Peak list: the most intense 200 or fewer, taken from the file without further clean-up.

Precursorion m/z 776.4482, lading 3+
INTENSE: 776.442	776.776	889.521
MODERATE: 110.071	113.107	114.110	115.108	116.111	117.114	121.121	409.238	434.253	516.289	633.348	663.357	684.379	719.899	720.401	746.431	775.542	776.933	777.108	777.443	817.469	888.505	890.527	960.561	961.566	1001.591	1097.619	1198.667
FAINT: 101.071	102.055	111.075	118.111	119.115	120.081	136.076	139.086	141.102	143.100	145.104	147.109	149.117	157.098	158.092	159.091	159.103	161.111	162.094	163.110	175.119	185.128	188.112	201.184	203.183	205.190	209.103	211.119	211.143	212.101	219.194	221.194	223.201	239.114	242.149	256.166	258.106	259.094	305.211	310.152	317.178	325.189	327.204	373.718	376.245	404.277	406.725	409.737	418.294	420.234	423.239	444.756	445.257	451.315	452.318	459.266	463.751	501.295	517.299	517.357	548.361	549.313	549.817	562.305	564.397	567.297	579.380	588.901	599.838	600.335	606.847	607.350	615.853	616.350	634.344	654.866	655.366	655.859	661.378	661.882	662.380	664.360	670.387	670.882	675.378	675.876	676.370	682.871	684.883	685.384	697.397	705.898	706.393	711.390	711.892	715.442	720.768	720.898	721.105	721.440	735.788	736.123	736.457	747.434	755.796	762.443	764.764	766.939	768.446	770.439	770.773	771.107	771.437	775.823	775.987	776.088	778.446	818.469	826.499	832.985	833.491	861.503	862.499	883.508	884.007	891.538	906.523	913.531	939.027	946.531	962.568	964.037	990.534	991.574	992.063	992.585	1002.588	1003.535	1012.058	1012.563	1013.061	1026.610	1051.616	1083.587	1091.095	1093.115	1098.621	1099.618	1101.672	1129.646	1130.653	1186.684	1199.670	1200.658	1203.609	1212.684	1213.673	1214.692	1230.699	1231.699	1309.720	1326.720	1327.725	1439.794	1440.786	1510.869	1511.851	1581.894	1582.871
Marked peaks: y1 +R at 175.12 | y5 at 459.27 | y6 +G at 516.29 | y7 +F at 663.36 | y9 +LL at 889.52 | y10 +A at 960.56 | y11 +H at 1097.62 | y11++ at 549.31 | y12 +T at 1198.67 | y12++ at 599.84 | y13 +Q at 1326.72 | y14 +L at 1439.79 | y15 +A at 1510.87 | y16 +A at 1581.89 | y18++ +AL at 883.51 | b1 +[iTRAQ8plex]-E at 434.25 | b2 +Q at 562.31 | b3 +A at 633.35 | b4 +L at 746.43 | b5 +A at 817.47 | b6 +A at 888.51 | b7 +L at 1001.59 | b8 +Q at 1129.65 | b9 +T at 1230.70 | b10++ +H at 684.38 | b11++ +A at 719.90 | b13++ +LL at 832.99 | b14++ +F at 906.52 | b17++ +GGG at 992.06 | y1-NH3 at 158.09 | y13-H2O++ at 654.87 | y19-NH3++ at 939.03 | b9-H2O at 1212.68 | b10-H2O++ at 675.38 | b11-NH3++ at 711.39 | parent-H2O+++ at 770.44 | parent+++ at 776.44 | int. GV at 157.10 | int. AL at 185.13 | int. HA at 209.10 | int. TH-CO at 211.12 | int. TH at 239.11 | int. LQ at 242.15 | int. ALA at 256.17 | int. THA at 310.15 | int. ALAA at 327.20 | immonium Q at 101.07 | immonium E at 102.06 | immonium H at 110.07 | cleaved tag at 305.21 | reporter ion at 113.11 | reporter ion at 114.11 | reporter ion at 115.11 | reporter ion at 116.11 | reporter ion at 117.11 | reporter ion at 118.11 | reporter ion at 119.12 | reporter ion at 121.12 | immonium H isotope at 111.08 | y11++ isotope at 549.82 | y12++ isotope at 600.34 | y13-H2O++ isotope at 655.37 | y7 isotope at 664.36 | b10-H2O++ isotope at 675.88 | b10++ isotope at 684.88 | b10++ 2nd isotope at 685.38 | b11-NH3++ isotope at 711.89 | b11++ isotope at 720.40 | b11++ 2nd isotope at 720.90 | b4 isotope at 747.43 | parent-H2O+++ isotope at 770.77 | parent-H2O+++ 2nd isotope at 771.11 | parent-H2O+++ 3rd isotope at 771.44 | parent+++ isotope at 776.78 | parent+++ 2nd isotope at 777.11 | parent+++ 3rd isotope at 777.44 | b5 isotope at 818.47 | b13++ isotope at 833.49 | y18++ isotope at 884.01 | y9 isotope at 890.53 | y9 2nd isotope at 891.54 | y10 isotope at 961.57 | y10 2nd isotope at 962.57 | b7 isotope at 1002.59 | y11 isotope at 1098.62 | y11 2nd isotope at 1099.62 | b8 isotope at 1130.65 | y12 isotope at 1199.67 | b9 isotope at 1231.70 | y13 isotope at 1327.73 | y14 isotope at 1440.79
Potential peptides:
1. [iTRAQ8plex]-EQALAALQTHALLFGGGVAR, confident, 99%
Mods: an iTRAQ 8-plex tag on the N-terminus | Mass error: +7.0 ppm | Intensity explained: 73% | Bonds covered: 16 of 19 | From protein: SET domain-containing protein (PHATRDRAFT_43311, B7FRU2) | Location: 507-526 | Observed mass: 2326.323 Da

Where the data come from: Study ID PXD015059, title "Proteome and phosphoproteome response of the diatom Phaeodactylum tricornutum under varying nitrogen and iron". The sample derives from Phaeodactylum tricornutum. Proteins were proteolysed with trypsin. The instrument in this experiment was LTQ Orbitrap Velos.